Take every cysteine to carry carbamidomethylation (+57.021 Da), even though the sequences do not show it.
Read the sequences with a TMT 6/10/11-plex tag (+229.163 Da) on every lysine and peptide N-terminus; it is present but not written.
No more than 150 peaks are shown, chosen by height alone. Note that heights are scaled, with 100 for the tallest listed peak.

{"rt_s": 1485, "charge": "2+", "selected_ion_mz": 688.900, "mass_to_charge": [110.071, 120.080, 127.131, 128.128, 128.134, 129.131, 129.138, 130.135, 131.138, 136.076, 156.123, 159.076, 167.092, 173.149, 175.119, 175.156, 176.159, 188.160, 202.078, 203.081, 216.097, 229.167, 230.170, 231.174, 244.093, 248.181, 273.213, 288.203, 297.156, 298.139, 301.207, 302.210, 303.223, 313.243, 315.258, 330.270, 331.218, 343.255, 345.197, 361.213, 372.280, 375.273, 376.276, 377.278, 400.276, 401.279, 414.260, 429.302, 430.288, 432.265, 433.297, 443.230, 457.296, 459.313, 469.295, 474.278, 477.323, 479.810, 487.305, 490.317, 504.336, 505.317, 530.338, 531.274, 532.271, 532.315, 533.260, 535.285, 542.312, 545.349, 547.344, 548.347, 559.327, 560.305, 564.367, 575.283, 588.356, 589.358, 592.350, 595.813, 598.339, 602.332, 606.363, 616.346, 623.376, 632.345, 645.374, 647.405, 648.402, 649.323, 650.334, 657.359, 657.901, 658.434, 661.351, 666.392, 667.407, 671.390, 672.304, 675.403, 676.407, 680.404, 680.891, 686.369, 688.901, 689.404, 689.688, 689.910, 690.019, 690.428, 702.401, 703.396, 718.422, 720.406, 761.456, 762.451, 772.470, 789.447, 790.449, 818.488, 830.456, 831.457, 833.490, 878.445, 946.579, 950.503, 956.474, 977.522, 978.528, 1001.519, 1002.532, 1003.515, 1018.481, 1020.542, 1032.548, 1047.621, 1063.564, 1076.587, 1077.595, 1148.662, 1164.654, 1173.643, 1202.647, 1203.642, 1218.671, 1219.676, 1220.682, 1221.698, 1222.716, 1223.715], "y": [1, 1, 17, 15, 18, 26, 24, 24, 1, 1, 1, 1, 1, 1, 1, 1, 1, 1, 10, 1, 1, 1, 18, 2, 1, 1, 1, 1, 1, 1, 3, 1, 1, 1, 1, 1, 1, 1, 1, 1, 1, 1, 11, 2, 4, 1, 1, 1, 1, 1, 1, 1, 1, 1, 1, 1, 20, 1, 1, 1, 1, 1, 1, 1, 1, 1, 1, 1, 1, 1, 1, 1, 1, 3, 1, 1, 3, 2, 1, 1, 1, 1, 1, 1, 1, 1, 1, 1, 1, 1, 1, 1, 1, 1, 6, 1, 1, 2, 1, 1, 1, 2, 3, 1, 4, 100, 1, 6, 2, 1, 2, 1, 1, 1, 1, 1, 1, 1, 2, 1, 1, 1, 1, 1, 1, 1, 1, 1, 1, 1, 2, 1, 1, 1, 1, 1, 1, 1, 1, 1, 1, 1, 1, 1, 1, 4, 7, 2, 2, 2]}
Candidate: AVFQNPDK (0.95)
Intensity explained: 44%; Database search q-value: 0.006; Precursor neutral mass: 1375.785 Da
Explained peaks: 376.276 (y1) | 588.356 (y3) | 702.401 (y4) | 830.456 (y5) | 977.522 (y6) | 1076.587 (y7) | 301.207 (b1) | 400.276 (b2) | 547.344 (b3) | 675.403 (b4) | 789.447 (b5) | 1001.519 (b7) | 474.278 (y2-NH3) | 273.213 (a1) | 372.280 (a2) | 647.405 (a4) | 761.456 (a5) | 688.901 (parent 2+) | 120.080 (F immonium) | 230.170 (tag ion) | 127.131 (reporter ion) | 128.128 (reporter ion) | 128.134 (reporter ion) | 129.131 (reporter ion) | 129.138 (reporter ion) | 130.135 (reporter ion) | 131.138 (reporter ion) | 231.174 (tag ion isotope) | 302.210 (b1 isotope) | 377.278 (y1 isotope) | 401.279 (b2 isotope) | 548.347 (b3 isotope) | 589.358 (y3 isotope) | 831.457 (y5 isotope) | 978.528 (y6 isotope)

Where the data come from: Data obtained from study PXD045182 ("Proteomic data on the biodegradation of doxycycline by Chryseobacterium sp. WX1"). Sample origin: Chryseobacterium sp. P567. Conditions of this sample: strain: WX1; material: cells; time: 24 h; medium: doxycycline degradation medium. Proteolytic enzyme: trypsin. Instrument = Orbitrap Exploris 480; fragmentation = HCD.